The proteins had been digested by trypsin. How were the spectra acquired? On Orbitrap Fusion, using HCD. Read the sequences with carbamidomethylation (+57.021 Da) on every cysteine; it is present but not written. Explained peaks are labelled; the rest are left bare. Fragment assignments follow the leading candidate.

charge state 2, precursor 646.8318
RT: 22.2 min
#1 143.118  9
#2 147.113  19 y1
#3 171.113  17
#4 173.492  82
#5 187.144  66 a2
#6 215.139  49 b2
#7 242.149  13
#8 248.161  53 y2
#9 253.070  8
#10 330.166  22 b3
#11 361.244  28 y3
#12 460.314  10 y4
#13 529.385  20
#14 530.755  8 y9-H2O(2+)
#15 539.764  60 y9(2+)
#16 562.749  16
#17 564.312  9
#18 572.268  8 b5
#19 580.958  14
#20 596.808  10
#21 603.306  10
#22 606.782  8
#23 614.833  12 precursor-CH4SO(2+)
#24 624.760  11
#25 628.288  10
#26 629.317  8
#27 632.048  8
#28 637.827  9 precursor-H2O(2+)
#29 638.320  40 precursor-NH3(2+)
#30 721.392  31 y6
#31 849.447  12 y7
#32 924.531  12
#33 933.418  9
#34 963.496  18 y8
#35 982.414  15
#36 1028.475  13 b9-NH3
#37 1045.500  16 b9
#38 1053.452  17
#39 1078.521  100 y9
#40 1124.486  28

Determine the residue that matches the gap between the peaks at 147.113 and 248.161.
With a residue mass of 101.048, threonine (T) matches the gap of 101.048.

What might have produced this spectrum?
TLDNQNM[Oxidation]VITK
Reliability: near certain, 99%

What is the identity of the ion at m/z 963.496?
What appears at m/z 963.496 is y8, namely the last 8 residues (NQNMVITK), charge 1+.